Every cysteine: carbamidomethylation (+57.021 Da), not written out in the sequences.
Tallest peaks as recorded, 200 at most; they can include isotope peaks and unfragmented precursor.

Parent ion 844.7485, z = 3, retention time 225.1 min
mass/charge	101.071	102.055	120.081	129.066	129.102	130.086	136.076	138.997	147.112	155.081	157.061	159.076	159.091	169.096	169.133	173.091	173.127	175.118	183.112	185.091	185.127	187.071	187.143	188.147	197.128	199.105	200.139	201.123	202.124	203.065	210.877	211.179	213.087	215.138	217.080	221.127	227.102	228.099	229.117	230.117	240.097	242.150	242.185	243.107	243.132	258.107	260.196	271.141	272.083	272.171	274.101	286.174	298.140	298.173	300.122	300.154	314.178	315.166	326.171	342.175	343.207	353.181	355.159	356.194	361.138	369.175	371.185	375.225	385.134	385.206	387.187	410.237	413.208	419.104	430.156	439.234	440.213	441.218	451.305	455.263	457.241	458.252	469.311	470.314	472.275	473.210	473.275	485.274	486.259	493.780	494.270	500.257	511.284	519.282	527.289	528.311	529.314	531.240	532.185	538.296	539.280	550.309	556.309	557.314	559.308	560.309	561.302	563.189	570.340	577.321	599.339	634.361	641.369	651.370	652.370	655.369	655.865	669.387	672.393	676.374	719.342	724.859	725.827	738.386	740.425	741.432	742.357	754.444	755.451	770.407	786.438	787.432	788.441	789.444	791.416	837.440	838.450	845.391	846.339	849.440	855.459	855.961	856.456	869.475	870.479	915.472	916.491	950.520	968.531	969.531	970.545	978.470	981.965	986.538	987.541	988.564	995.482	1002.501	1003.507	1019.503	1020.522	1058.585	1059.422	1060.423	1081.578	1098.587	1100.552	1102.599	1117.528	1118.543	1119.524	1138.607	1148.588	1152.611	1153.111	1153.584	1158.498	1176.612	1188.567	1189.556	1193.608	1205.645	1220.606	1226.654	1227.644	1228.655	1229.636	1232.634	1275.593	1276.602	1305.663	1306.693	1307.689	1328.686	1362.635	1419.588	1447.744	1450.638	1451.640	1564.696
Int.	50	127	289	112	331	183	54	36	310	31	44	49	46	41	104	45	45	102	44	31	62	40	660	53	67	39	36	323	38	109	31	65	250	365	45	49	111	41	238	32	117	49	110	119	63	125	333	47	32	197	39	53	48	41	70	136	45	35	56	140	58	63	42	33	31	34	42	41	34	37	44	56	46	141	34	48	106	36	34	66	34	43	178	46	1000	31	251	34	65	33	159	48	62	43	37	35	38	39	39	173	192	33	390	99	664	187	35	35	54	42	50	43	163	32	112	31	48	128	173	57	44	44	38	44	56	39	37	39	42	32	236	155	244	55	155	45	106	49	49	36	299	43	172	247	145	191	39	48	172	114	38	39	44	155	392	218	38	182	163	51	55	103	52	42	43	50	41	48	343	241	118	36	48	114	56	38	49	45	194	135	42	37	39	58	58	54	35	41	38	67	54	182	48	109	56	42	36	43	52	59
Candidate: TLAGNVIADLSDSSADSENLSPDIK (0.99)
Mass error: -0.1 ppm
Matched intensity: 55%
Cleavages seen: 21 of 24
Protein's organism: Homo sapiens
Measured neutral mass: 2531.224 Da
Order taken from the database: T1-L2, G4-N5, S11-D12
Fragment annotation: y1 at 147.112; y2 at 260.196; y3 at 375.225; y4 at 472.275; y5 at 559.308; y6 at 672.393; y7 at 786.438; y8 at 915.472; y9 at 1002.501; y10 at 1117.528; y11 at 1188.567; y12 at 1275.593; y13 at 1362.635; y15 at 1564.696; b2 at 215.138; b3 at 286.174; b5 at 457.241; b6 at 556.309; b7 at 669.387; b8 at 740.425; b9 at 855.459; b10 at 968.531; y1-H2O at 129.102; y1-NH3 at 130.086; y2-H2O at 242.185; y6-NH3 at 655.369; y7-NH3++ at 385.206; b2-H2O at 197.128; b5-H2O at 439.234; b5-NH3 at 440.213; b6-H2O at 538.296; b6-NH3 at 539.280; b7-H2O at 651.370; b7-NH3 at 652.370; b9-H2O at 837.440; b10-H2O at 950.520; b12-NH3 at 1153.584; a2 at 187.143; a6 at 528.311; int(AG-CO) at 101.071; int(AG) at 129.066; int(SA) at 159.076; int(LS-CO) at 173.127; int(LS-H2O) at 183.112; int(SP) at 185.091; int(LA) at 185.127; int(AD) at 187.071; int(LS) at 201.123; int(SD) at 203.065; int(PD) at 213.087; int(SE) at 217.080; int(DL) at 229.117; int(LAG) at 242.150; int(AGN) at 243.107; int(GNV) at 271.141; int(SAD) at 274.101; int(LSP) at 298.173; int(IAD) at 300.154; int(NLS) at 315.166; int(PDI) at 326.171; int(AGNV) at 342.175; int(LAGN) at 356.194; int(ADLS) at 387.187; E immonium at 102.055; a2 isotope at 188.147; int(LS) isotope at 202.124; b5-NH3 isotope at 441.218; y4 isotope at 473.275; b6 isotope at 557.314; y5 isotope at 560.309; b8 isotope at 741.432; b9 isotope at 856.456; b10 isotope at 969.531; y9 isotope at 1003.507

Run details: Taxon: Homo sapiens. Sample details: fraction: 03. The peptides come from proteins digested with trypsin. Spectra were acquired by HCD fragmentation.